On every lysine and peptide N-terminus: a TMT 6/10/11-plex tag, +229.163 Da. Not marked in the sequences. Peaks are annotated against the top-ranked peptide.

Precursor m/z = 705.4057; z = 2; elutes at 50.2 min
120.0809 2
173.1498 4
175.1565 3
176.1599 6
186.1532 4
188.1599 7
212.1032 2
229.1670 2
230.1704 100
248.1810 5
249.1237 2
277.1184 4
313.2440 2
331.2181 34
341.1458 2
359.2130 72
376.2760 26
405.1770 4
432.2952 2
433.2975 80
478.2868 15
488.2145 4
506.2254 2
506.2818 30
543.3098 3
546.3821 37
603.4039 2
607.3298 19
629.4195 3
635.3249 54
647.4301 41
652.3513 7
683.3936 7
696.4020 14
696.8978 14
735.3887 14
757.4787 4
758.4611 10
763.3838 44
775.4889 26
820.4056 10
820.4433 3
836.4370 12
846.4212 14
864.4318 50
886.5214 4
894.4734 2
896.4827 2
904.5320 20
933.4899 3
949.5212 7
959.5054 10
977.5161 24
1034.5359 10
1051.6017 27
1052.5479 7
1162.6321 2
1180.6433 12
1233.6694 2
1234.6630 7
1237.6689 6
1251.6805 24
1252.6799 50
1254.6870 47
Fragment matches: {"y(1) +K": 376.2760, "y(2) +G": 433.2975, "y(3) +I": 546.3821, "y(4) +T": 647.4301, "y(5) +Q": 775.4889, "y(6) +E": 904.5320, "y(7) +F": 1051.6017, "b(1) +E": 359.2130, "b(2) +F": 506.2818, "b(3) +E": 635.3249, "b(4) +Q": 763.3838, "b(5) +T": 864.4318, "b(6) +I": 977.5161, "b(7) +G": 1034.5359, "y(4)-H2O": 629.4195, "y(5)-H2O": 757.4787, "y(5)-NH3": 758.4611, "y(6)-H2O": 886.5214, "b(5)-H2O": 846.4212, "b(6)-H2O": 959.5054, "a(1)": 331.2181, "a(2)": 478.2868, "a(3)": 607.3298, "a(4)": 735.3887, "a(5)": 836.4370, "a(6)": 949.5212, "precursor-H2O²⁺": 696.4020, "precursor-NH3²⁺": 696.8978, "internal FE-CO": 249.1237, "internal FE": 277.1184, "internal FEQ": 405.1770, "internal FEQT": 506.2254, "F immonium": 120.0809, "intact tag": 230.1704}
Shortlist:
1. EFEQTIGK, 0.99
Error: +0.1 ppm; Explained intensity: 78%; Bonds covered: 7 of 7; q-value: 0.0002; Source protein: carnitine O-palmitoyltransferase (whd, Q9V3K9); Protein positions: 208-215; Order not fixed by the main ion series: none

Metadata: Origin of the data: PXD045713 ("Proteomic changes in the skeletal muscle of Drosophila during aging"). The material is from Drosophila melanogaster. Recorded for this sample: run type: fraction series; strain: w1118; material: thorax (skeletal muscle), male; mixed conditions: age 1 week and 8 weeks; fraction: 12. Protease: trypsin. Mass spectrometer: Orbitrap Fusion. Fragmentation method: HCD.